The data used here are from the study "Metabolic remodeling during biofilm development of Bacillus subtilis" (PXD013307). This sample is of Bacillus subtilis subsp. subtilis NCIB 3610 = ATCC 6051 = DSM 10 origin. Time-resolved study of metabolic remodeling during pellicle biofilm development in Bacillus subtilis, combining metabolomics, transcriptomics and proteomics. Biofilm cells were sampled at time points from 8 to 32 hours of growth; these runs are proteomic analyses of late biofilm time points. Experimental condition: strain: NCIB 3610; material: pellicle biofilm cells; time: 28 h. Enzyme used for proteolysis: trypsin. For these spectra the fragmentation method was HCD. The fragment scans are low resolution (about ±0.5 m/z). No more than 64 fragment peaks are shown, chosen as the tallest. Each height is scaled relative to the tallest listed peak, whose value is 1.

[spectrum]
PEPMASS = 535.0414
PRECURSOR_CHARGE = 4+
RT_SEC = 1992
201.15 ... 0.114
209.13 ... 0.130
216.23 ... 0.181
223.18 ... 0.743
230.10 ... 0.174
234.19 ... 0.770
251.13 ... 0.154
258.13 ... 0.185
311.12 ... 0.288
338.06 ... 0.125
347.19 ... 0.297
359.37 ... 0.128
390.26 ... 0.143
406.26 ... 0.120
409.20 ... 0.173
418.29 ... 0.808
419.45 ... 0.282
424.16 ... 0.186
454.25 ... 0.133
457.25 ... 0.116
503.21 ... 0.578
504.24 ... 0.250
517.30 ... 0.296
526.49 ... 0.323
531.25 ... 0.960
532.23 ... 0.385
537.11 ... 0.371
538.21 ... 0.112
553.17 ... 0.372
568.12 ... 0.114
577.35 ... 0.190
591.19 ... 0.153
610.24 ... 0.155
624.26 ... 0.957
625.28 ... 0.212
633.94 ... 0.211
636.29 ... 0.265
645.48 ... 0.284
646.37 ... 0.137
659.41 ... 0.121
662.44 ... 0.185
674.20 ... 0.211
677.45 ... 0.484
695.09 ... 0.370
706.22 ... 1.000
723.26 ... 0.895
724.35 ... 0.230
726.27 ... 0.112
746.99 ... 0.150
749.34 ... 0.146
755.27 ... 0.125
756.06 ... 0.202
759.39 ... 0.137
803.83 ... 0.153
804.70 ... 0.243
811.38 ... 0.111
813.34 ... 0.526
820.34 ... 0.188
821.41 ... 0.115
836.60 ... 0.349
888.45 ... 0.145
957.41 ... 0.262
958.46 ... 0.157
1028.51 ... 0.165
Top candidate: RFNIPVSGTHAHALVQAYR (prob. 99%)
Formula: C96H149N31O25
Error: +1.1 ppm
Explained intensity: 38%
Protein match: Nicotinate phosphoribosyltransferase (pncB, O32090)
Residues: 195-213
Observed mass: 2136.136 Da
Order not fixed by the main ion series: R1-N3, T9-H10, Y18-R19
Ions assigned: 338.06 -> y2, 390.26 -> a3, 409.20 -> y3, 418.29 -> b3, 419.45 -> b3 isotope, 531.25 -> b4, 532.23 -> b4 isotope, 537.11 -> y4, 538.21 -> y4 isotope, 610.24 -> b5-18, 633.94 -> y11(2+), 636.29 -> y5, 659.41 -> b12(2+), 662.44 -> y12(2+), 695.09 -> b13(2+), 706.22 -> y13(2+), 749.34 -> y6, 755.27 -> y14(2+), 803.83 -> y15(2+), 820.34 -> y7, 821.41 -> y7 isotope, 957.41 -> y8, 958.46 -> y8 isotope, 1028.51 -> y9